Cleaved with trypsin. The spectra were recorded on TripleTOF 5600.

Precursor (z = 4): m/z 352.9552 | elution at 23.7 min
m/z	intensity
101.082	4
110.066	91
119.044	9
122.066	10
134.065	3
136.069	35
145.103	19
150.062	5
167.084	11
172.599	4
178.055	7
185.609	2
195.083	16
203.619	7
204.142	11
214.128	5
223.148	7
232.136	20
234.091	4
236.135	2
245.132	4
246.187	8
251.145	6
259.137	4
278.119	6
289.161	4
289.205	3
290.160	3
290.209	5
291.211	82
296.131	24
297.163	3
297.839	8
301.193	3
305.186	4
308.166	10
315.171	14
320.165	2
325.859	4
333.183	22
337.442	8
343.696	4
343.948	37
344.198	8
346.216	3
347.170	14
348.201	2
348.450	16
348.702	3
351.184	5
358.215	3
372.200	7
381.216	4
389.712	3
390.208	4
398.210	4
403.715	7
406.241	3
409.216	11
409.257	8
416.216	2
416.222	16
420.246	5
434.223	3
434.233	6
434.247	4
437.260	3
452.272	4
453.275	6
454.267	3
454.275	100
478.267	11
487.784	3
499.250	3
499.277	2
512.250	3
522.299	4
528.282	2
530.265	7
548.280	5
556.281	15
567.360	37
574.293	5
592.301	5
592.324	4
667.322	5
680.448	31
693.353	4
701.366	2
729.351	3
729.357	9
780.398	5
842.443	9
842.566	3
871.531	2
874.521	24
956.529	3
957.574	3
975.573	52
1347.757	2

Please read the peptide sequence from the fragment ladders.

With m/z 352.9552 and charge 4+, the precursor has a neutral mass of 1407.792 Da.

y series (read from the C-terminus; start 19.018, water plus a proton):
y1 291.211: +272.193 = K(+144.10)
y2 454.275: +163.064 = Y
y3 567.360: +113.085 = L/I
y4 680.448: +113.088 = L/I
y6 874.521: +194.073 = a gap, perhaps G + H
y7 975.573: +101.052 = T
Interval from the last y ion to the full peptide (MH+): 433.23 = an open gap

The b ladder begins at 1.007 (a proton) and is read from the N-terminus:
b1 232.136: +231.129 = S with the terminal +144.10
b2 333.183: +101.047 = T
b3 434.233: +101.050 = T
b5 592.301: +158.068 = a gap, perhaps A + S, or G + T
b6 729.357: +137.056 = H
b7 842.443: +113.086 = L/I
How far from the last b ion to MH+ minus water? 548.35 = an open gap

Joining the ladders at b 592.301 and y 874.521: 57.02 = G

Result: (itraq4)-STTTGHLIYK(itraq4), 1407.797 Da (calculated). The ladders do not distinguish L from I.

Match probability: 99%
Peaks accounted for: 204.14 is a1, 232.14 is b1, 291.21 is y1, 296.13 is int. TGH, 305.19 is a2, 315.17 is b2-H2O, 325.86 is y7 3+, 333.18 is b2, 348.45 is precursor-H2O 4+, 348.70 is precursor-NH3 4+, 406.24 is a3, 409.22 is int. TGHL, 409.26 is y5 2+, 416.22 is b3-H2O, 434.23 is b3, 454.28 is y2, 478.27 is b8 2+, 567.36 is y3, 574.29 is b5-H2O, 592.30 is b5, 680.45 is y4, 701.37 is a6, 729.36 is b6, 842.44 is b7, 874.52 is y6, 957.57 is y7-H2O, 975.57 is y7